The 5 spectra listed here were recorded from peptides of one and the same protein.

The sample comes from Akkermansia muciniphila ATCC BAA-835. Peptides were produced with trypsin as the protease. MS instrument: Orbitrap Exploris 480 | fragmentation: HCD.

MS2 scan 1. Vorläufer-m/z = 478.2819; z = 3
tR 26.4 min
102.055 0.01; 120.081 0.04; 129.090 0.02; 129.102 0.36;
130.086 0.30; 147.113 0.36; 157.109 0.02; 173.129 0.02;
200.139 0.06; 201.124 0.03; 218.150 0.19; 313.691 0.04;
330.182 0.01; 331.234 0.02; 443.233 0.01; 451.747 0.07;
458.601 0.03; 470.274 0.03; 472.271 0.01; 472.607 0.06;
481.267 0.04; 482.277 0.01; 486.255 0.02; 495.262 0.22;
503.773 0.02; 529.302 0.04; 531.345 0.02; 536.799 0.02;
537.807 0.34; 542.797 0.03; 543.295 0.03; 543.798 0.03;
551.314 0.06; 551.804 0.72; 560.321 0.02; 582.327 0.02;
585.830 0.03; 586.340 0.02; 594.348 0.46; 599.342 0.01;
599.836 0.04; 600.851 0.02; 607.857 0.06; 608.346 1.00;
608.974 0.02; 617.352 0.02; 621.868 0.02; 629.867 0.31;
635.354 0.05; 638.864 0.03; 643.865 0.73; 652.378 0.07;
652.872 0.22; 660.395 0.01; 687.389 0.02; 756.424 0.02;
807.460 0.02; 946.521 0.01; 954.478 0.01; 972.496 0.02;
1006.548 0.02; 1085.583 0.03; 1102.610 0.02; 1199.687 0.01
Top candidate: RLAERFESLLAK
Conf.: 99%
Alternatives: -
Interpreted peaks:
102.055 0.01 [imm E]; 120.081 0.04 [imm F]; 129.090 0.02 [n/a]; 129.102 0.36 [y1-H2O];
130.086 0.30 [y1-NH3]; 147.113 0.36 [y1]; 157.109 0.02 [n/a]; 173.129 0.02 [n/a];
200.139 0.06 [y2-H2O]; 201.124 0.03 [y2-NH3]; 218.150 0.19 [y2]; 313.691 0.04 [b5²⁺];
330.182 0.01 [n/a]; 331.234 0.02 [y3]; 443.233 0.01 [b7-NH3²⁺]; 451.747 0.07 [b7²⁺];
458.601 0.03 [n/a]; 470.274 0.03 [b4]; 472.271 0.01 [precursor-H2O³⁺]; 472.607 0.06 [precursor-NH3³⁺];
481.267 0.04 [n/a]; 482.277 0.01 [y8²⁺]; 486.255 0.02 [b8-H2O²⁺]; 495.262 0.22 [b8²⁺];
503.773 0.02 [n/a]; 529.302 0.04 [n/a]; 531.345 0.02 [y5]; 536.799 0.02 [n/a];
537.807 0.34 [y9-H2O²⁺]; 542.797 0.03 [b9-H2O²⁺]; 543.295 0.03 [b9-NH3²⁺]; 543.798 0.03 [b9-NH3²⁺ iso1];
551.314 0.06 [n/a]; 551.804 0.72 [b9²⁺]; 560.321 0.02 [n/a]; 582.327 0.02 [y10²⁺];
585.830 0.03 [n/a]; 586.340 0.02 [n/a]; 594.348 0.46 [n/a]; 599.342 0.01 [b10-H2O²⁺];
599.836 0.04 [b10-NH3²⁺]; 600.851 0.02 [n/a]; 607.857 0.06 [n/a]; 608.346 1.00 [b10²⁺];
608.974 0.02 [n/a]; 617.352 0.02 [n/a]; 621.868 0.02 [n/a]; 629.867 0.31 [y11-H2O²⁺];
635.354 0.05 [b11-NH3²⁺]; 638.864 0.03 [y11²⁺]; 643.865 0.73 [b11²⁺]; 652.378 0.07 [n/a];
652.872 0.22 [n/a]; 660.395 0.01 [y6]; 687.389 0.02 [n/a]; 756.424 0.02 [b6-NH3];
807.460 0.02 [y7]; 946.521 0.01 [y8-NH3]; 954.478 0.01 [n/a]; 972.496 0.02 [b8-NH3];
1006.548 0.02 [n/a]; 1085.583 0.03 [b9-NH3]; 1102.610 0.02 [b9]; 1199.687 0.01 [n/a]

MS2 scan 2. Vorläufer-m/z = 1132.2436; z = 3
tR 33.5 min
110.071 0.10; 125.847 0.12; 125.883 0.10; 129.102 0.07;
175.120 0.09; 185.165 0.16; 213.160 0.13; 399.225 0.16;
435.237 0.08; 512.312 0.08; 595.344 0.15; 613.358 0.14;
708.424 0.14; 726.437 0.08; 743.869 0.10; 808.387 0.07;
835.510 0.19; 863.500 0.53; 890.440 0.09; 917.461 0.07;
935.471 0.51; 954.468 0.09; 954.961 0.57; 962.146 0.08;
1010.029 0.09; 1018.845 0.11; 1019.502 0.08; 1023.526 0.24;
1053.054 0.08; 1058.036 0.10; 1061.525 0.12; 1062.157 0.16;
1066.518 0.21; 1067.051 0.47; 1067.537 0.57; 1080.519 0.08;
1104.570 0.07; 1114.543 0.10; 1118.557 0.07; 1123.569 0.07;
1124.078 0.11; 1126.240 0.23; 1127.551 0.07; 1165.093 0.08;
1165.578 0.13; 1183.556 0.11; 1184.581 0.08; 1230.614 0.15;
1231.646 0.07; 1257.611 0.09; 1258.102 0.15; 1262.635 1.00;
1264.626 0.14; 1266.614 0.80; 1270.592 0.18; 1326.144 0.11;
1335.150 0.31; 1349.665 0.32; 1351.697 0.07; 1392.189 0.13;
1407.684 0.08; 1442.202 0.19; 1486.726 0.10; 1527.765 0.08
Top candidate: LVEGITLHPIYNKWDEHSPVMPAGQFPYR
Conf.: 99%
Alternatives: -
Interpreted peaks:
110.071 0.10 [imm H]; 125.847 0.12 [n/a]; 125.883 0.10 [n/a]; 129.102 0.07 [n/a];
175.120 0.09 [y1]; 185.165 0.16 [a2]; 213.160 0.13 [b2]; 399.225 0.16 [b4];
435.237 0.08 [y3]; 512.312 0.08 [b5]; 595.344 0.15 [b6-H2O]; 613.358 0.14 [b6];
708.424 0.14 [b7-H2O]; 726.437 0.08 [b7]; 743.869 0.10 [y13²⁺]; 808.387 0.07 [y14²⁺];
835.510 0.19 [n/a]; 863.500 0.53 [b8]; 890.440 0.09 [n/a]; 917.461 0.07 [n/a];
935.471 0.51 [y8]; 954.468 0.09 [n/a]; 954.961 0.57 [n/a]; 962.146 0.08 [n/a];
1010.029 0.09 [n/a]; 1018.845 0.11 [n/a]; 1019.502 0.08 [n/a]; 1023.526 0.24 [b17²⁺];
1053.054 0.08 [n/a]; 1058.036 0.10 [b18-H2O²⁺]; 1061.525 0.12 [y27³⁺]; 1062.157 0.16 [n/a];
1066.518 0.21 [y9]; 1067.051 0.47 [b18²⁺]; 1067.537 0.57 [n/a]; 1080.519 0.08 [n/a];
1104.570 0.07 [n/a]; 1114.543 0.10 [n/a]; 1118.557 0.07 [n/a]; 1123.569 0.07 [n/a];
1124.078 0.11 [n/a]; 1126.240 0.23 [precursor-H2O³⁺]; 1127.551 0.07 [n/a]; 1165.093 0.08 [b20²⁺];
1165.578 0.13 [y10]; 1183.556 0.11 [n/a]; 1184.581 0.08 [n/a]; 1230.614 0.15 [b21²⁺];
1231.646 0.07 [n/a]; 1257.611 0.09 [y21-H2O²⁺]; 1258.102 0.15 [y21-NH3²⁺]; 1262.635 1.00 [y11];
1264.626 0.14 [n/a]; 1266.614 0.80 [y21²⁺]; 1270.592 0.18 [n/a]; 1326.144 0.11 [y22-H2O²⁺];
1335.150 0.31 [y22²⁺]; 1349.665 0.32 [y12]; 1351.697 0.07 [n/a]; 1392.189 0.13 [n/a];
1407.684 0.08 [n/a]; 1442.202 0.19 [y24²⁺]; 1486.726 0.10 [y13]; 1527.765 0.08 [n/a]

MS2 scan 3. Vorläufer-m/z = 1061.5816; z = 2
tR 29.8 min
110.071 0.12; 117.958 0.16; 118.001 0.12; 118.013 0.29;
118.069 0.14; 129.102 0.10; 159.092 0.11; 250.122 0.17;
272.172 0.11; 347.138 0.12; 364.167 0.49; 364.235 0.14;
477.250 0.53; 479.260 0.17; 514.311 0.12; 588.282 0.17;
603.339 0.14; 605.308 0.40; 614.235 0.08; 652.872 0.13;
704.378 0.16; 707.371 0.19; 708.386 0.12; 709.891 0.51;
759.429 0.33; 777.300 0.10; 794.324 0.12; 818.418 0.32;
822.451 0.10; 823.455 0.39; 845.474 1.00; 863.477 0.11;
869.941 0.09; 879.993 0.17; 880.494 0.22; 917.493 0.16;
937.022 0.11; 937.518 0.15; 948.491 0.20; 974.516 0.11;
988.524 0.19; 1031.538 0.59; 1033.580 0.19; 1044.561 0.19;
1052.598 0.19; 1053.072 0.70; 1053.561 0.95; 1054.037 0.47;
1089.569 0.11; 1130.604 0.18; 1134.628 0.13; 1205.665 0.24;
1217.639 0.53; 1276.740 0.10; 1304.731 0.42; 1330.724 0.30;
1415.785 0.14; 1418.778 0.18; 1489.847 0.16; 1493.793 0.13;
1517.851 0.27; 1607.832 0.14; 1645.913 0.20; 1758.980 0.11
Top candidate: LLHDLDRGLTAVNVQLNCK
Conf.: 99%
Alternatives: -
Interpreted peaks:
110.071 0.12 [imm H]; 117.958 0.16 [n/a]; 118.001 0.12 [n/a]; 118.013 0.29 [n/a];
118.069 0.14 [n/a]; 129.102 0.10 [y1-H2O]; 159.092 0.11 [n/a]; 250.122 0.17 [y2];
272.172 0.11 [n/a]; 347.138 0.12 [y3-NH3]; 364.167 0.49 [y3]; 364.235 0.14 [b3];
477.250 0.53 [y4]; 479.260 0.17 [b4]; 514.311 0.12 [n/a]; 588.282 0.17 [y5-NH3];
603.339 0.14 [b11²⁺]; 605.308 0.40 [y5]; 614.235 0.08 [n/a]; 652.872 0.13 [b12²⁺];
704.378 0.16 [y6]; 707.371 0.19 [b6]; 708.386 0.12 [y13²⁺]; 709.891 0.51 [b13²⁺];
759.429 0.33 [b14²⁺]; 777.300 0.10 [n/a]; 794.324 0.12 [n/a]; 818.418 0.32 [y7];
822.451 0.10 [y15²⁺]; 823.455 0.39 [b15²⁺]; 845.474 1.00 [b7-H2O]; 863.477 0.11 [b7];
869.941 0.09 [n/a]; 879.993 0.17 [b16²⁺]; 880.494 0.22 [b16²⁺ iso1]; 917.493 0.16 [y8];
937.022 0.11 [b17²⁺]; 937.518 0.15 [b17²⁺ iso1]; 948.491 0.20 [y17²⁺]; 974.516 0.11 [n/a];
988.524 0.19 [y9]; 1031.538 0.59 [n/a]; 1033.580 0.19 [b9]; 1044.561 0.19 [n/a];
1052.598 0.19 [n/a]; 1053.072 0.70 [precursor-NH3²⁺]; 1053.561 0.95 [n/a]; 1054.037 0.47 [n/a];
1089.569 0.11 [y10]; 1130.604 0.18 [n/a]; 1134.628 0.13 [b10]; 1205.665 0.24 [b11];
1217.639 0.53 [n/a]; 1276.740 0.10 [a12]; 1304.731 0.42 [b12]; 1330.724 0.30 [n/a];
1415.785 0.14 [y13]; 1418.778 0.18 [b13]; 1489.847 0.16 [a14]; 1493.793 0.13 [n/a];
1517.851 0.27 [b14]; 1607.832 0.14 [n/a]; 1645.913 0.20 [b15]; 1758.980 0.11 [b16]
Another precursor seems to contribute: AGAWMNYLSVGEPPHGGKPR (2+), giving y2 272.172, y5 514.311, b7 794.324, y9 974.516, y10 1031.538, y11 1130.604, y12 1217.639, y13 1330.724, y14 1493.793, y15 1607.832

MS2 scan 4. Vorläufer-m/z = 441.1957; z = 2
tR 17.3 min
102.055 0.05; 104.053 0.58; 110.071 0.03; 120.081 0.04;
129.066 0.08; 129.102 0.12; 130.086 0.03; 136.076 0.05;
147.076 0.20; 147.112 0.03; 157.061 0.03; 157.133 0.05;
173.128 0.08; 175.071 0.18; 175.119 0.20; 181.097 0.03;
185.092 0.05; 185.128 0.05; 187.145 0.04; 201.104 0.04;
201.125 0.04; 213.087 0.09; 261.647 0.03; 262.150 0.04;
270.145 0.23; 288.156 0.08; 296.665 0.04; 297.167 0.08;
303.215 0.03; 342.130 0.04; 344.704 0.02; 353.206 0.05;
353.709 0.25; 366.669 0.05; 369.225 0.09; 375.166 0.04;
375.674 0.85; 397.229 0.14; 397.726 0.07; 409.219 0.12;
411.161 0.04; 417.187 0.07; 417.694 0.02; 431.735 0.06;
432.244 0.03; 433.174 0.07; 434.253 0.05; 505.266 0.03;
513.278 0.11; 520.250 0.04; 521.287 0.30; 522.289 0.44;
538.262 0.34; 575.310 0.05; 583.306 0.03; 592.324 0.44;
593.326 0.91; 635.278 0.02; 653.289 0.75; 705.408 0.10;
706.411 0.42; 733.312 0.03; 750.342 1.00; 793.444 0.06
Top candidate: MPDEFSR
Conf.: 99%
Alternatives: -
Interpreted peaks:
102.055 0.05 [imm E]; 104.053 0.58 [imm M]; 110.071 0.03 [n/a]; 120.081 0.04 [imm F];
129.066 0.08 [n/a]; 129.102 0.12 [n/a]; 130.086 0.03 [n/a]; 136.076 0.05 [n/a];
147.076 0.20 [n/a]; 147.112 0.03 [n/a]; 157.061 0.03 [n/a]; 157.133 0.05 [n/a];
173.128 0.08 [n/a]; 175.071 0.18 [n/a]; 175.119 0.20 [y1]; 181.097 0.03 [n/a];
185.092 0.05 [int(PD-CO)]; 185.128 0.05 [n/a]; 187.145 0.04 [n/a]; 201.104 0.04 [a2];
201.125 0.04 [n/a]; 213.087 0.09 [int(PD)]; 261.647 0.03 [n/a]; 262.150 0.04 [y2];
270.145 0.23 [n/a]; 288.156 0.08 [n/a]; 296.665 0.04 [n/a]; 297.167 0.08 [n/a];
303.215 0.03 [n/a]; 342.130 0.04 [int(PDE)]; 344.704 0.02 [n/a]; 353.206 0.05 [n/a];
353.709 0.25 [n/a]; 366.669 0.05 [y6-H2O²⁺]; 369.225 0.09 [n/a]; 375.166 0.04 [n/a];
375.674 0.85 [y6²⁺]; 397.229 0.14 [n/a]; 397.726 0.07 [n/a]; 409.219 0.12 [y3];
411.161 0.04 [n/a]; 417.187 0.07 [n/a]; 417.694 0.02 [n/a]; 431.735 0.06 [n/a];
432.244 0.03 [n/a]; 433.174 0.07 [n/a]; 434.253 0.05 [n/a]; 505.266 0.03 [n/a];
513.278 0.11 [n/a]; 520.250 0.04 [y4-H2O]; 521.287 0.30 [n/a]; 522.289 0.44 [n/a];
538.262 0.34 [y4]; 575.310 0.05 [n/a]; 583.306 0.03 [n/a]; 592.324 0.44 [n/a];
593.326 0.91 [n/a]; 635.278 0.02 [y5-H2O]; 653.289 0.75 [y5]; 705.408 0.10 [n/a];
706.411 0.42 [n/a]; 733.312 0.03 [y6-NH3]; 750.342 1.00 [y6]; 793.444 0.06 [n/a]

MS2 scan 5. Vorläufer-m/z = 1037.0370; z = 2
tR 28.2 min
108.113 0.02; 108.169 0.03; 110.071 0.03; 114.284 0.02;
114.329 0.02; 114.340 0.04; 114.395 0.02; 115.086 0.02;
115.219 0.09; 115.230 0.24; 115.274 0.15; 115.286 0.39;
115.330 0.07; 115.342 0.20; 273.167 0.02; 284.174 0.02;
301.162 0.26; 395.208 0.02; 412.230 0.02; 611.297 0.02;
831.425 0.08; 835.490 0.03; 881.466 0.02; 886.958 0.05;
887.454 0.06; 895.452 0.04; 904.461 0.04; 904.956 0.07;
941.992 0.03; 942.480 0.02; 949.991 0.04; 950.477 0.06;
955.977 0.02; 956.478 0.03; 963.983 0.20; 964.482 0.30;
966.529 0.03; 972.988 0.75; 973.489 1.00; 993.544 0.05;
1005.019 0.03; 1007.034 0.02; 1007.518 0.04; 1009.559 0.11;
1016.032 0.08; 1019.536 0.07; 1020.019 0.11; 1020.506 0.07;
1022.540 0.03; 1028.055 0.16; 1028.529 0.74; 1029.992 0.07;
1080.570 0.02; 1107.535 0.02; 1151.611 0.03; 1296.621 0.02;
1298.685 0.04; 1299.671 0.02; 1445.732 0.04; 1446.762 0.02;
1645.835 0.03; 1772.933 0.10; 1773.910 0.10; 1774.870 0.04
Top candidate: GSRPMVFFANMGPLRQHK
Conf.: 99%
Alternatives: -
Interpreted peaks:
108.113 0.02 [n/a]; 108.169 0.03 [n/a]; 110.071 0.03 [imm H]; 114.284 0.02 [n/a];
114.329 0.02 [n/a]; 114.340 0.04 [n/a]; 114.395 0.02 [n/a]; 115.086 0.02 [n/a];
115.219 0.09 [n/a]; 115.230 0.24 [n/a]; 115.274 0.15 [n/a]; 115.286 0.39 [n/a];
115.330 0.07 [n/a]; 115.342 0.20 [n/a]; 273.167 0.02 [a3]; 284.174 0.02 [y2];
301.162 0.26 [b3]; 395.208 0.02 [y3-NH3]; 412.230 0.02 [y3]; 611.297 0.02 [b6-NH3];
831.425 0.08 [b15²⁺]; 835.490 0.03 [y7]; 881.466 0.02 [n/a]; 886.958 0.05 [y15²⁺];
887.454 0.06 [y15²⁺ iso1]; 895.452 0.04 [b16²⁺]; 904.461 0.04 [n/a]; 904.956 0.07 [n/a];
941.992 0.03 [n/a]; 942.480 0.02 [n/a]; 949.991 0.04 [n/a]; 950.477 0.06 [n/a];
955.977 0.02 [n/a]; 956.478 0.03 [n/a]; 963.983 0.20 [b17²⁺]; 964.482 0.30 [b17²⁺ iso1];
966.529 0.03 [y8]; 972.988 0.75 [n/a]; 973.489 1.00 [n/a]; 993.544 0.05 [n/a];
1005.019 0.03 [n/a]; 1007.034 0.02 [n/a]; 1007.518 0.04 [n/a]; 1009.559 0.11 [n/a];
1016.032 0.08 [n/a]; 1019.536 0.07 [n/a]; 1020.019 0.11 [n/a]; 1020.506 0.07 [n/a];
1022.540 0.03 [n/a]; 1028.055 0.16 [n/a]; 1028.529 0.74 [precursor-NH3²⁺]; 1029.992 0.07 [n/a];
1080.570 0.02 [y9]; 1107.535 0.02 [b10]; 1151.611 0.03 [y10]; 1296.621 0.02 [n/a];
1298.685 0.04 [y11]; 1299.671 0.02 [n/a]; 1445.732 0.04 [n/a]; 1446.762 0.02 [n/a];
1645.835 0.03 [n/a]; 1772.933 0.10 [n/a]; 1773.910 0.10 [n/a]; 1774.870 0.04 [n/a]

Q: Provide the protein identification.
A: Methylmalonyl-CoA mutase (Amuc_1984, B2UNS9).

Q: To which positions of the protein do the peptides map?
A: LVEGITLHPIYNKWDEHSPVMPAGQFPYR (46-74), LLHDLDRGLTAVNVQLNCK (105-123), MPDEFSR (360-366), RLAERFESLLAK (536-547), GSRPMVFFANMGPLRQHK (556-573).

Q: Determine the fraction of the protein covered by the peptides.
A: Of 684 residues, they cover 85 (12%).